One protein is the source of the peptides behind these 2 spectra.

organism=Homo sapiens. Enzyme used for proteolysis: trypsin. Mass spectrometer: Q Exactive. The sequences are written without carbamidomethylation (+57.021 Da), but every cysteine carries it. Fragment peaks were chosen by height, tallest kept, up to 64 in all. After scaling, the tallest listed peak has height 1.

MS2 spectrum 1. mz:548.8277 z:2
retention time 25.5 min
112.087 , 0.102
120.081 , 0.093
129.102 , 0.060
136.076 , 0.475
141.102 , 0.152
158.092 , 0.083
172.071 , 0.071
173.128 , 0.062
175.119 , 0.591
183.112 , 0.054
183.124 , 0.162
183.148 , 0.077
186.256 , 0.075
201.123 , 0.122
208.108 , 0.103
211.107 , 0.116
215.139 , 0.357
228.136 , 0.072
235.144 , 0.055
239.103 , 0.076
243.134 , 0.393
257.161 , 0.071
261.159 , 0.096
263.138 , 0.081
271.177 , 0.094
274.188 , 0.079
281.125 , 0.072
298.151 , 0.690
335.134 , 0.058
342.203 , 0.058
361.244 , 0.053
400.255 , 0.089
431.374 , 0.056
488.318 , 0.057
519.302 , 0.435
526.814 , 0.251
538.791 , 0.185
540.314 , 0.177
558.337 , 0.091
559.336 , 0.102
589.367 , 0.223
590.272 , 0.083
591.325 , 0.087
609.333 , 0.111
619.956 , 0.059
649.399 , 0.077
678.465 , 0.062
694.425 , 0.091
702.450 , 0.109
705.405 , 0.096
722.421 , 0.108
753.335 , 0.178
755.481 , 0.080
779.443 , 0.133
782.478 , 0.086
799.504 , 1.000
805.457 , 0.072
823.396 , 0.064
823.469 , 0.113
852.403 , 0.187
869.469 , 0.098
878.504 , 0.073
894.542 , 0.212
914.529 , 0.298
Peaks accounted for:
112.087	immonium R-17
158.092	y1-17
173.128	internal TV-28
175.119	y1
183.112	internal TV-18
183.124	b1
201.123	internal TV
215.139	internal LT
257.161	y2-17
274.188	y2
281.125	b2-17
298.151	b2
400.255	y7^2
488.318	y4
540.314	prec-17^2
589.367	y5
591.325	b5-18
609.333	b5
694.425	a6
702.450	y6
722.421	b6
782.478	y7-17
799.504	y7
805.457	b7-18
823.469	b7
914.529	y8
Sequence: [Delta:H(2)C(2)]-RDPLTITVR
Match confidence: 0.90
Close rivals: none found

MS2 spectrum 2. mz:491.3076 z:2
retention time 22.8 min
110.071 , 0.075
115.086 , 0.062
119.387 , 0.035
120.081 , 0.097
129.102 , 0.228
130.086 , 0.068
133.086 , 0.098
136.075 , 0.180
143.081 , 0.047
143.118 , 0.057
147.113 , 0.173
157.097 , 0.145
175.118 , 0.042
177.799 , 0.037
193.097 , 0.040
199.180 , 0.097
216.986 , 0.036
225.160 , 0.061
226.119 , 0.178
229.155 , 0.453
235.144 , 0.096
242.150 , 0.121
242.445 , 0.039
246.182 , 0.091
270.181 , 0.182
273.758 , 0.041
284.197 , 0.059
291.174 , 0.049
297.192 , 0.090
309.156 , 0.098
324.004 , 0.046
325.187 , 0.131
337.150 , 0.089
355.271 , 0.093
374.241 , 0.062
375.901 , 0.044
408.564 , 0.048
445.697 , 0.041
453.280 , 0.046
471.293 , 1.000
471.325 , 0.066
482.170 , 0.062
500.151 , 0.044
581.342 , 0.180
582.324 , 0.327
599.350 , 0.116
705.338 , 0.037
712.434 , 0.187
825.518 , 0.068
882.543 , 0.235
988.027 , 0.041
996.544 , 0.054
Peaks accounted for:
129.102	a2
130.086	y1-17
147.113	y1
157.097	b2
226.119	internal QP
229.155	y2-17
242.150	internal IQ
246.182	y2
270.181	b3
284.197	internal GLI
325.187	internal PGAV
374.241	y4
471.293	y5
582.324	y6-17
599.350	y6
712.434	y7
825.518	y8
882.543	y9
Sequence: VGLIQPGAVK
Match confidence: 0.99
Close rivals: none found

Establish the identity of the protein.
Complement C3 (C3, Q2UVX4, Bos taurus).